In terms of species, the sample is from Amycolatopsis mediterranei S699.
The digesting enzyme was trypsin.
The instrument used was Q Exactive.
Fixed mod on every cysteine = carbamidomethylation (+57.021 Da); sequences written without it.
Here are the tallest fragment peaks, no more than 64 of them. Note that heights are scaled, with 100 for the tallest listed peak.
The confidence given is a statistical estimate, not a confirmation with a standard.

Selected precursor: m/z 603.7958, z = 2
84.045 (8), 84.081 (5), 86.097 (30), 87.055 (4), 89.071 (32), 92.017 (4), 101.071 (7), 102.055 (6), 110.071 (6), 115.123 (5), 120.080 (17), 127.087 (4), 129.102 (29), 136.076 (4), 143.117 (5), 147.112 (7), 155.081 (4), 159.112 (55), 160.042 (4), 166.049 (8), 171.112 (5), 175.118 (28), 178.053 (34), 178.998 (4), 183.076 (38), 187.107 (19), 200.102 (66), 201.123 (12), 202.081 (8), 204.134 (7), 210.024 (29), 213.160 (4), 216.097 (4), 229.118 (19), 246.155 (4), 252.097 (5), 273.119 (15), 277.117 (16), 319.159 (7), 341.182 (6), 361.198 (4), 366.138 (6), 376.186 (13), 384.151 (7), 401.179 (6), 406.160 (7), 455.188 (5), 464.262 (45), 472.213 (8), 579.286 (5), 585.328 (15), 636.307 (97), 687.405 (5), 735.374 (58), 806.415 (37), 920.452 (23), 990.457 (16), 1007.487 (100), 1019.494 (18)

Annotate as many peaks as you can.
[(84.045, "immonium Q-NH3"), (87.055, "immonium N"), (101.071, "immonium Q"), (120.080, "immonium F"), (143.117, "int AV-CO"), (171.112, "int AV"), (175.118, "y1"), (183.076, "b2-NH3"), (200.102, "b2"), (202.081, "int SN"), (216.097, "int QS"), (246.155, "y2"), (273.119, "int SNA"), (384.151, "b4-NH3"), (401.179, "b4"), (455.188, "b5-NH3"), (464.262, "y4"), (472.213, "b5"), (579.286, "y5"), (636.307, "y6"), (735.374, "y7"), (806.415, "y8"), (920.452, "y9"), (990.457, "y10-NH3"), (1007.487, "y10")]

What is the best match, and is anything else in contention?
  AQSNAVGDAFAR [secure]

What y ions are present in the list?
y1, y2, y4, y5, y6, y7, y8, y9 and y10.

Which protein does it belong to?
Cysteine--tRNA ligase (cysS, A0A9R0P720), residues 211 to 222.

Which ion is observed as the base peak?
m/z 1007.487 is labelled y10, which refers to the last 10 residues (SNAVGDAFAR), charge 1+.

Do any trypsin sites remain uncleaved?
There are none.